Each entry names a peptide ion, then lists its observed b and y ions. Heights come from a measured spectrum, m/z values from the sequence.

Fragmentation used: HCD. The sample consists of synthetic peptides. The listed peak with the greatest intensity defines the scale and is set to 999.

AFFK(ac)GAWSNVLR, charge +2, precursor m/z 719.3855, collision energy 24
175.1190 → 70 (y1)
219.1128 → 140 (b2)
288.2030 → 100 (y2)
366.1812 → 90 (b3)
387.2714 → 30 (y3)
501.3144 → 70 (y4)
536.2867 → 220 (b4)
536.7985 → 200 (y9(2+))
588.3464 → 250 (y5)
593.3082 → 80 (b5)
610.3328 → 779 (y10(2+))
664.3453 → 160 (b6)
683.8669 → 90 (y11(2+))
774.4257 → 360 (y6)
845.4628 → 160 (y7)
850.4246 → 80 (b7)
902.4843 → 999 (y8)
937.4567 → 20 (b8)
1072.5898 → 250 (y9)
1150.5680 → 50 (b10)
1219.6582 → 120 (y10)
1263.6521 → 30 (b11)

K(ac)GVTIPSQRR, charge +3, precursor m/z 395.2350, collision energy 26
175.1190 → 20 (y1)
228.1343 → 70 (b2)
322.1854 → 110 (y5(2+))
327.2027 → 50 (b3)
378.7274 → 40 (y6(2+))
428.2504 → 10 (b4)
429.2512 → 270 (y7(2+))
478.7854 → 300 (y8(2+))
507.2962 → 999 (y9(2+))
643.3634 → 60 (y5)

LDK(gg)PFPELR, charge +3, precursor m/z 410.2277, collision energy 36
175.1190 → 280 (y1)
229.1183 → 70 (b2)
257.6528 → 170 (y4(2+))
288.2030 → 599 (y2)
417.2456 → 350 (y3)
471.2562 → 140 (b3)
514.2984 → 999 (y4)
568.3090 → 20 (b4)
661.3668 → 70 (y5)
715.3774 → 10 (b5)
758.4196 → 110 (y6)

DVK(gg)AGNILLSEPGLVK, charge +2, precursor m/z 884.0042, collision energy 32
147.1128 → 50 (y1)
215.1026 → 20 (b2)
246.1812 → 90 (y2)
359.2653 → 20 (y3)
416.2867 → 30 (y4)
457.2405 → 380 (b3)
513.3395 → 999 (y5)
528.2776 → 110 (b4)
585.2991 → 20 (b5)
642.3821 → 110 (y6)
699.3420 → 30 (b6)
729.4141 → 330 (y7)
776.9565 → 100 (y14(2+))
812.4261 → 60 (b7)
842.4982 → 280 (y8)
925.5101 → 30 (b8)
955.5823 → 410 (y9)
1038.5942 → 20 (b9)
1068.6664 → 140 (y10)
1125.6262 → 10 (b10)
1182.7092 → 80 (y11)
1239.7307 → 420 (y12)
1254.6688 → 10 (b11)
1310.7678 → 410 (y13)
1552.9058 → 20 (y14)

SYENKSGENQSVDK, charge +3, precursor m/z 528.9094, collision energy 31
147.1128 → 340 (y1)
251.1026 → 749 (b2)
262.1397 → 689 (y2)
345.6745 → 120 (y6(2+))
361.2082 → 230 (y3)
380.1452 → 130 (b3)
448.2402 → 839 (y4)
482.2225 → 100 (y9(2+))
546.2700 → 70 (y10(2+))
576.2988 → 250 (y5)
603.2914 → 799 (y11(2+))
622.2831 → 160 (b5)
667.8127 → 420 (y12(2+))
690.3417 → 709 (y6)
709.3151 → 110 (b6)
749.3444 → 160 (y13(2+))
819.3843 → 200 (y7)
876.4058 → 480 (y8)
963.4378 → 999 (y9)

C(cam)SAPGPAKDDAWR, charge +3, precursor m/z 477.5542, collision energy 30
175.1190 → 110 (y1)
248.0699 → 130 (b2)
319.1071 → 140 (b3)
361.1983 → 10 (y2)
395.6957 → 50 (y6(2+))
432.2354 → 180 (y3)
473.1813 → 40 (b5)
479.7407 → 280 (y8(2+))
508.2514 → 380 (y9(2+))
547.2623 → 110 (y4)
556.7778 → 999 (y10(2+))
592.2964 → 260 (y11(2+))
635.8124 → 120 (y12(2+))
662.2892 → 310 (y5)
790.3842 → 130 (y6)
861.4213 → 90 (y7)
958.4741 → 60 (y8)
1015.4955 → 90 (y9)

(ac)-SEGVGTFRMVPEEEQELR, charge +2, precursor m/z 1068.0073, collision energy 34
130.0499 → 40 (b1)
175.1190 → 719 (y1)
259.0925 → 90 (b2)
288.2030 → 999 (y2)
316.1139 → 709 (b3)
415.1823 → 220 (b4)
417.2456 → 70 (y3)
472.2038 → 90 (b5)
545.3042 → 420 (y4)
573.2515 → 80 (b6)
674.3468 → 350 (y5)
708.3510 → 70 (y11(2+))
720.3199 → 20 (b7)
781.8852 → 70 (y12(2+))
803.3893 → 300 (y6)
832.4091 → 40 (y13(2+))
860.9198 → 60 (y14(2+))
876.4210 → 170 (b8)
910.4540 → 30 (y15(2+))
924.4094 → 10 (b16(2+))
932.4319 → 30 (y7)
938.9647 → 959 (y16(2+))
1003.4860 → 70 (y17(2+))
1007.4615 → 80 (b9)
1029.4847 → 959 (y8)
1106.5299 → 519 (b10)
1128.5531 → 210 (y9)
1203.5826 → 20 (b11)
1259.5936 → 260 (y10)
1332.6252 → 200 (b12)
1461.6678 → 160 (b13)
1562.7632 → 60 (y12)
1590.7104 → 160 (b14)
1718.7690 → 40 (b15)
1847.8116 → 140 (b16)
1960.8956 → 30 (b17)

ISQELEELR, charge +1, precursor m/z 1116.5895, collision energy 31
175.1190 → 889 (y1)
288.2030 → 999 (y2)
417.2456 → 440 (y3)
458.2245 → 539 (b4)
571.3086 → 150 (b5)
659.3723 → 629 (y5)
700.3512 → 150 (b6)
829.3938 → 260 (b7)

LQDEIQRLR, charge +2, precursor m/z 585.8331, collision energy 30
175.1190 → 420 (y1)
242.1499 → 250 (b2)
288.2030 → 120 (y2)
343.2270 → 240 (y5(2+))
357.1768 → 100 (b3)
407.7483 → 999 (y6(2+))
444.3041 → 30 (y3)
465.2618 → 170 (y7(2+))
486.2195 → 80 (b4)
529.2911 → 160 (y8(2+))
572.3627 → 40 (y4)
685.4468 → 50 (y5)
883.4632 → 160 (b7)
929.5163 → 120 (y7)
996.5472 → 180 (b8)

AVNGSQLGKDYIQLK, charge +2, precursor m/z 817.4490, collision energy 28
147.1128 → 250 (y1)
171.1128 → 120 (b2)
260.1969 → 370 (y2)
285.1557 → 130 (b3)
388.2554 → 300 (y3)
501.3395 → 150 (y4)
557.2678 → 130 (b6)
664.4028 → 170 (y5)
675.3748 → 250 (y12(2+))
687.8542 → 150 (b13(2+))
732.3963 → 999 (y13(2+))
779.4298 → 230 (y6)
781.9305 → 150 (y14(2+))
964.5462 → 639 (y8)
970.4952 → 300 (b10)
1077.6302 → 320 (y9)
1133.5586 → 230 (b11)
1205.6888 → 190 (y10)
1246.6426 → 350 (b12)
1349.7423 → 230 (y12)
1374.7012 → 200 (b13)

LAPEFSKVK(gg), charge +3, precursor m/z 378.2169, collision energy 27
185.1284 → 669 (b2)
261.1557 → 360 (y1)
282.1812 → 30 (b3)
360.2242 → 270 (y2)
474.7611 → 799 (y7(2+))
488.3191 → 140 (y3)
510.2797 → 50 (y8(2+))
575.3511 → 400 (y4)
722.4196 → 999 (y5)
851.4622 → 569 (y6)

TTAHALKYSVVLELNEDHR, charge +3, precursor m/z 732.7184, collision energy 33
175.1190 → 240 (y1)
203.1026 → 100 (b2)
312.1779 → 999 (y2)
392.1908 → 50 (y6(2+))
411.1987 → 160 (b4)
427.2048 → 120 (y3)
456.7121 → 30 (y7(2+))
482.2358 → 220 (b5)
487.2587 → 50 (b9(2+))
513.2542 → 50 (y8(2+))
536.7929 → 180 (b10(2+))
556.2474 → 130 (y4)
562.7884 → 50 (y9(2+))
586.3271 → 130 (b11(2+))
595.3198 → 380 (b6)
642.8691 → 90 (b12(2+))
670.2903 → 639 (y5)
707.3904 → 120 (b13(2+))
723.4148 → 160 (b7)
763.9325 → 30 (b14(2+))
783.3744 → 709 (y6)
886.4781 → 90 (b8)
893.4783 → 80 (y15(2+))
912.4170 → 839 (y7)
962.0078 → 40 (y16(2+))
1025.5011 → 859 (y8)
1072.5786 → 120 (b10)
1124.5695 → 380 (y9)
1171.6470 → 120 (b11)
1310.6699 → 40 (y11)

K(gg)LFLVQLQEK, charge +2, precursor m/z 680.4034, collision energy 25
147.1128 → 40 (y1)
276.1554 → 60 (y2)
356.2292 → 320 (b2)
404.2140 → 60 (y3)
503.2976 → 230 (b3)
517.2980 → 80 (y4)
607.3506 → 10 (b9(2+))
616.3817 → 150 (b4)
645.3566 → 240 (y5)
715.4501 → 170 (b5)
744.4250 → 270 (y6)
843.5087 → 60 (b6)
857.5091 → 340 (y7)
956.5928 → 60 (b7)
1004.5775 → 999 (y8)
1084.6514 → 50 (b8)
1117.6616 → 110 (y9)
1213.6940 → 40 (b9)

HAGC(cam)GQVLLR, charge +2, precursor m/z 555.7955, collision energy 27
175.1190 → 90 (y1)
209.1033 → 839 (b2)
266.1248 → 40 (b3)
288.2030 → 30 (y2)
401.2871 → 30 (y3)
412.1976 → 30 (b8(2+))
426.1554 → 30 (b4)
483.1769 → 40 (b5)
487.2660 → 30 (y9(2+))
685.4355 → 80 (y6)
710.3039 → 40 (b7)
823.3879 → 60 (b8)
845.4662 → 90 (y7)
902.4877 → 999 (y8)
936.4720 → 40 (b9)
973.5248 → 480 (y9)